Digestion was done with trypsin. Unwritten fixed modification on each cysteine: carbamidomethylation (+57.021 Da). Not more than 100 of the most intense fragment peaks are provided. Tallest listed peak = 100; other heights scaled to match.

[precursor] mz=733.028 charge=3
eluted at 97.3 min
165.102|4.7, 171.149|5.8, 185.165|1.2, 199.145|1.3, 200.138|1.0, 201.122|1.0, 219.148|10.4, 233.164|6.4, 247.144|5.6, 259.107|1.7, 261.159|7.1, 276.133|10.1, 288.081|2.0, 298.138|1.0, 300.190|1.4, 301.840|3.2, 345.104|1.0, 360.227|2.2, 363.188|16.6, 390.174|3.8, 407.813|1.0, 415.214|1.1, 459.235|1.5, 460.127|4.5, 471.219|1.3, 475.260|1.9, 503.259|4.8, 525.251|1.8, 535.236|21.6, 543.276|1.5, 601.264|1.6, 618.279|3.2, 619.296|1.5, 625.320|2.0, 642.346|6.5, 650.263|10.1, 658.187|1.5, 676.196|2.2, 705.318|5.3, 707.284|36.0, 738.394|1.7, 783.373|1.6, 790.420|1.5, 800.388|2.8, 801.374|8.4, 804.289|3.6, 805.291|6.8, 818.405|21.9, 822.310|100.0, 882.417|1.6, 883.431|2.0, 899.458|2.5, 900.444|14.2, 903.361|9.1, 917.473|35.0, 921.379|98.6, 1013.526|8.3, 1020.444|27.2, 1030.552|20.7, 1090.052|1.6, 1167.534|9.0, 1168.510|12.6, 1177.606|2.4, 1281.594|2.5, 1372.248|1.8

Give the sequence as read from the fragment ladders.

The precursor is at m/z 733.028, its charge is 3+, and its neutral mass is 2196.062 Da.

y series, C-terminal end first, starting from the mass of water plus a proton (19.018):
y ion 363.188: +344.170 = an unresolved gap
y ion 535.236: +172.048 = a gap, perhaps D + G
y ion 650.263: +115.027 = D
y ion 707.284: +57.021 = G
y ion 822.310: +115.026 = a mass that would fit D
y ion 921.379: +99.069 = V
y ion 1020.444: +99.065 = V
Subtract the last y ion from the whole peptide (MH+): 1176.63 = an unresolved gap

Here is the b series, read from the N-terminus and starting from a proton (1.007):
b2 276.133: +275.126 = a gap, perhaps F + Q, or K + M(+15.99)
b3 390.174: +114.041 = N
b4 503.259: +113.085 = L/I
b5 618.279: +115.020 = D
b6 705.318: +87.039 = S
b7 818.405: +113.087 = L/I
b8 917.473: +99.068 = V
b9 1030.552: +113.079 = L/I
b10 1177.606: +147.054 = F

These singly charged ions give only part of the sequence: {275.126}NLDSLVLFVV{115.026}GD{172.048}{344.170}. L stands for leucine or isoleucine, which have the same mass.

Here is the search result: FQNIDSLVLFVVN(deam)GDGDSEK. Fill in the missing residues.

FQ accounts for the 275.126 gap (calc. 275.127).
N(deam) accounts for the 115.026 gap (calc. 115.027).
GD accounts for the 172.048 gap (calc. 172.048).
SEK accounts for the 344.170 gap (calc. 344.170).
Its calculated mass is 2196.059 Da, and the precursor gives 2196.062.

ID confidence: 99%
Peaks accounted for: 171.149 internal-VV-CO | 199.145 internal-VV | 201.122 internal-SL | 219.148 internal-FV-CO | 233.164 internal-LF-CO | 247.144 internal-FV | 259.107 b2-NH3 | 261.159 internal-LF | 276.133 b2 | 288.081 internal-N(deam)GD | 300.190 internal-SLV | 345.104 internal-N(deam)GDG | 360.227 internal-VLF | 363.188 y3 | 390.174 b3 | 471.219 internal-QNID | 503.259 b4 | 535.236 y5 | 601.264 b5-NH3 | 618.279 b5 | 650.263 y6 | 705.318 b6 | 707.284 y7 | 800.388 b7-H2O | 801.374 b7-NH3 | 804.289 y8-H2O | 805.291 y8-NH3 | 818.405 b7 | 822.310 y8 | 899.458 b8-H2O | 900.444 b8-NH3 | 903.361 y9-H2O | 917.473 b8 | 921.379 y9 | 1013.526 b9-NH3 | 1020.444 y10 | 1030.552 b9 | 1177.606 b10